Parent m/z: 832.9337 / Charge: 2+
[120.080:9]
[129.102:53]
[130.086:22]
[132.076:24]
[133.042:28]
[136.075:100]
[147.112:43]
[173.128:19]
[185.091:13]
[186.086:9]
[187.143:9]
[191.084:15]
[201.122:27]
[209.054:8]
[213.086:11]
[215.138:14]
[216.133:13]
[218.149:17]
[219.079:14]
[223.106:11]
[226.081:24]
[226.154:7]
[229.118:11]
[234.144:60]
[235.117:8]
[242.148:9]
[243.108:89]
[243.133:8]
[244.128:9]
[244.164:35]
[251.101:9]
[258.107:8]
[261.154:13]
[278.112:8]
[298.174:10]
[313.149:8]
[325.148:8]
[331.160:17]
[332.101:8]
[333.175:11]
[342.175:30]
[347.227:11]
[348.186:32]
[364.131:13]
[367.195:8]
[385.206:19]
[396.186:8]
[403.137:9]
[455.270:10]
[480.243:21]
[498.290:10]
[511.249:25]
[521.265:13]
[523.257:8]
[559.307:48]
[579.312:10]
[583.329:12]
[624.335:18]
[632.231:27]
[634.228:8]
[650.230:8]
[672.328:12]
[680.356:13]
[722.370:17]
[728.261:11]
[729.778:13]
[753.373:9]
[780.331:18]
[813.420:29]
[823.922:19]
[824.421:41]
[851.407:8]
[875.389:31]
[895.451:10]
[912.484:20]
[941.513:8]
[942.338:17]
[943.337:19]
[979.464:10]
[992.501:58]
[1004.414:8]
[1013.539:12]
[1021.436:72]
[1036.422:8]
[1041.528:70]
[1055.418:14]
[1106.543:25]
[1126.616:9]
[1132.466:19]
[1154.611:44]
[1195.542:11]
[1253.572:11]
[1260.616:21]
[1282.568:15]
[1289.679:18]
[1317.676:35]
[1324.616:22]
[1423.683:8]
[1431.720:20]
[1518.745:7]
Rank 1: RNAIQTEVELYNSK
Reliability: 0.99
Calculated mass: 1663.8529 Da
Precursor error: -0.1 ppm
Backbone bonds with an ion: 9 of 13
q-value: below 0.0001
Protein's organism: Sparus aurata
Observed mass: 1663.853 Da
Fragment assignments:
y1	147.11
y2	234.14
y3	348.19
y4	511.25
y5	624.34
y6	753.37
b4	455.27
b5	583.33
b7	813.42
b8	912.48
b9	1041.53
b9 2+	521.27
b10	1154.61
b11	1317.68
b12	1431.72
b13	1518.75
y1-H2O	129.10
y1-NH3	130.09
y2-H2O	216.13
y3-NH3	331.16
b8-NH3	895.45
a9	1013.54
a10	1126.62
a11	1289.68
parent-H2O 2+	823.92
parent-NH3 2+	824.42
imm(Y)	136.08

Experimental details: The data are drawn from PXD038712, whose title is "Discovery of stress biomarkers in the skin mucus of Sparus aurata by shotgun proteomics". The specimen is from Sparus aurata. Recorded for this sample: material: skin mucus; treatment: hypoxia. The protease used was trypsin. The instrument used was Q Exactive.